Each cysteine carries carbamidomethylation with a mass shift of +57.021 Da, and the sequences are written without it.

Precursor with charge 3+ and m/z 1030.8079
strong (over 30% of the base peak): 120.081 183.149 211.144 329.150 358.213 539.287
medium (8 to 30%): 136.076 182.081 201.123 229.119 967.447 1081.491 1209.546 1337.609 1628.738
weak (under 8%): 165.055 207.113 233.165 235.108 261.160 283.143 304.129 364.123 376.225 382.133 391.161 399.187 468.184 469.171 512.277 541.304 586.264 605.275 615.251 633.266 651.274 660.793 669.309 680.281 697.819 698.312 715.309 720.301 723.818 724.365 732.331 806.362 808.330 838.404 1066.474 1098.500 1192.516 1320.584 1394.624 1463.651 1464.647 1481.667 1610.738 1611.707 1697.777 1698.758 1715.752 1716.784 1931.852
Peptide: DLTSLGHNENQQGSFSSQGGSSFSVPIFY, very strong
Matched intensity: 88%
Bonds covered: 15 of 28
Protein match: Complement component C6 (C6, P13671)
Location: 257-285
Organism: Homo sapiens
Precursor neutral mass: 3089.402 Da
Order not shown by the fragments: D1-L2, T3-H7, S17-S21, S22-V25, P26-I27
Fragment assignments:
mz,ion
120.08,imm. F
136.08,imm. Y
182.08,y1
183.15,internal-PI-CO
201.12,a2
207.11,internal-SF-CO
211.14,internal-PI
229.12,b2
233.17,internal-IF-CO
235.11,internal-SF
261.16,internal-IF
329.15,y2
358.21,internal-PIF
399.19,b4-H2O
512.28,b5-H2O
539.29,y4
605.28,b11++
660.79,b12-NH3++
669.31,b12++
697.82,b13++
724.37,b7
732.33,b14-H2O++
806.36,b15-NH3++
838.40,b8
967.45,b9
1066.47,b21++
1081.49,b10
1192.52,b11-NH3
1209.55,b11
1320.58,b12-NH3
1337.61,b12
1394.62,b13
1463.65,b14-H2O
1464.65,b14-NH3
1481.67,b14
1610.74,b15-H2O
1611.71,b15-NH3
1628.74,b15
1698.76,b16-NH3
1715.75,b16

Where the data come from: This one is from Homo sapiens. Fragmented by HCD.